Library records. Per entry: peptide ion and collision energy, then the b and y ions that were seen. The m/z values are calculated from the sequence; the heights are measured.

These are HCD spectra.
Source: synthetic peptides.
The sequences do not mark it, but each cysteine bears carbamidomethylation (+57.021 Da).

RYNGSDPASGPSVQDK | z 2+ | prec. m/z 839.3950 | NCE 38
147.113 = 8.0 y1
262.140 = 11.0 y2
320.172 = 1.0 b2
390.198 = 6.0 y3
431.196 = 1.0 b8^2+
434.215 = 2.0 b3
489.267 = 3.0 y4
578.268 = 3.0 b5
673.352 = 3.0 y6
693.295 = 100.0 b6
730.373 = 4.0 y7
790.348 = 2.0 b7
817.405 = 3.0 y8
861.385 = 11.0 b8
948.417 = 8.0 b9
985.495 = 6.0 y10
1005.438 = 16.0 b10
1189.523 = 6.0 b12
1288.592 = 2.0 b13
1416.650 = 1.0 b14
1531.677 = 2.0 b15

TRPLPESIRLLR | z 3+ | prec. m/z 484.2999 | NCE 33
175.119 = 16.7 y1
258.156 = 16.7 b2
379.256 = 38.9 y6^2+
468.293 = 22.2 b4
492.303 = 27.8 y8^2+
525.806 = 5.6 b9^2+
548.846 = 5.6 y9^2+
597.372 = 100.0 y10^2+
638.890 = 5.6 b11^2+
694.388 = 16.7 b6

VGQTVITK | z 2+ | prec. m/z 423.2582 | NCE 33
147.113 = 27.0 y1
157.097 = 23.0 b2
248.160 = 60.0 y2
285.156 = 7.0 b3
361.245 = 47.0 y3
386.203 = 24.0 b4
460.313 = 19.0 y4
561.361 = 37.0 y5
689.419 = 15.0 y6
699.404 = 10.0 b7
746.441 = 100.0 y7

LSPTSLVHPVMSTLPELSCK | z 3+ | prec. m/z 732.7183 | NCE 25
201.123 = 27.0 b2
367.181 = 18.9 y6^2+
675.858 = 2.7 b13^2+
681.344 = 13.5 y12^2+
732.400 = 89.2 b14^2+
733.355 = 70.3 y6
749.873 = 8.1 y13^2+
799.407 = 5.4 y14^2+
846.439 = 5.4 y7
855.950 = 5.4 y15^2+
899.466 = 27.0 y16^2+
947.487 = 5.4 y8
949.989 = 18.9 y17^2+
998.516 = 100.0 y18^2+
1034.519 = 5.4 y9
1042.032 = 13.5 y19^2+
1165.559 = 8.1 y10
1361.680 = 8.1 y12

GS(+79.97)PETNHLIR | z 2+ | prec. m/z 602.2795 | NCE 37
175.119 = 54.0 y1
225.027 = 2.0 b2
288.203 = 26.0 y2
326.698 = 1.0 y5^2+
377.222 = 7.0 y6^2+
401.287 = 29.0 y3
441.743 = 3.0 y7^2+
490.270 = 24.0 y8^2+
538.346 = 43.0 y4
652.389 = 45.0 y5
753.437 = 100.0 y6
882.479 = 89.0 y7
979.532 = 10.0 y8

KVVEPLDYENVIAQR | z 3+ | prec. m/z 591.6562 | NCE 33
175.119 = 17.0 y1
228.171 = 2.0 b2
244.153 = 3.0 y4^2+
303.178 = 10.0 y2
327.239 = 8.0 b3
374.215 = 64.0 y3
391.226 = 1.0 b7^2+
456.282 = 21.0 b4
487.299 = 100.0 y4
537.279 = 1.0 b9^2+
553.334 = 7.0 b5
586.367 = 18.0 y5
594.301 = 1.0 b10^2+
643.835 = 2.0 b11^2+
659.344 = 1.0 y11^2+
666.419 = 7.0 b6
700.410 = 32.0 y6
773.399 = 2.0 y13^2+
781.445 = 27.0 b7
829.453 = 8.0 y7
944.509 = 8.0 b8
992.516 = 2.0 y8
1073.551 = 6.0 b9
1107.543 = 2.0 y9
1187.594 = 7.0 b10
1286.663 = 1.0 b11

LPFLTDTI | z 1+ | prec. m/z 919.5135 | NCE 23
211.144 = 10.0 b2
348.177 = 5.0 y3
358.213 = 64.0 b3
471.297 = 63.0 b4
562.308 = 28.0 y5
572.344 = 47.0 b5
687.371 = 100.0 b6
709.377 = 13.0 y6
788.419 = 90.0 b7
806.429 = 39.0 y7